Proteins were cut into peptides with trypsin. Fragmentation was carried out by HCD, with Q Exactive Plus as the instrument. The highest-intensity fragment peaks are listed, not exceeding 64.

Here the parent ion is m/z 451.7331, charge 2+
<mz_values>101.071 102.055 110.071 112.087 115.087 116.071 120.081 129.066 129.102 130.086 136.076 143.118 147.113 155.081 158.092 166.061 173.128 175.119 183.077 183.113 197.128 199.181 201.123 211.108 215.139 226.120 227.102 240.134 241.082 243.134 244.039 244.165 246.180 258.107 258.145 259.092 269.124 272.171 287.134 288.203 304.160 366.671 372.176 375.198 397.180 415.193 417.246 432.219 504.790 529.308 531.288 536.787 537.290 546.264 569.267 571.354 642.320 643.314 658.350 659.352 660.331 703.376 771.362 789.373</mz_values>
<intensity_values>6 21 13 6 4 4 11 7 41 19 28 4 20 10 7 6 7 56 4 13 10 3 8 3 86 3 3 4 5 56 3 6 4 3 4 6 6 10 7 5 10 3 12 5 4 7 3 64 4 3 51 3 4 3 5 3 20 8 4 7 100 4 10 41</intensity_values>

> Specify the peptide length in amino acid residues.
A total of 8 residues.

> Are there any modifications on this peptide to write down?
None to report.

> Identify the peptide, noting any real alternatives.
LEEVGAER
Certainty: 99%

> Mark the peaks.
  660.331 y6
  215.139 a2
  432.219 y4
  175.119 y1
  243.134 b2
  531.288 y5
  789.373 y7
  102.055 E immonium
  642.320 y6-H2O
  372.176 b3
  771.362 y7-H2O
  304.160 y2
  287.134 y2-NH3
  415.193 y4-NH3
  129.066 int GA
  158.092 y1-NH3
  259.092 int EE
  112.087 R-NH3 immonium
  101.071 int GA-CO
  375.198 y3
  241.082 int EE-H2O
  258.107 int GAE

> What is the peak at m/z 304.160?
The signal at m/z 304.160 is annotated y2: the last 2 residues (ER), charge 1+.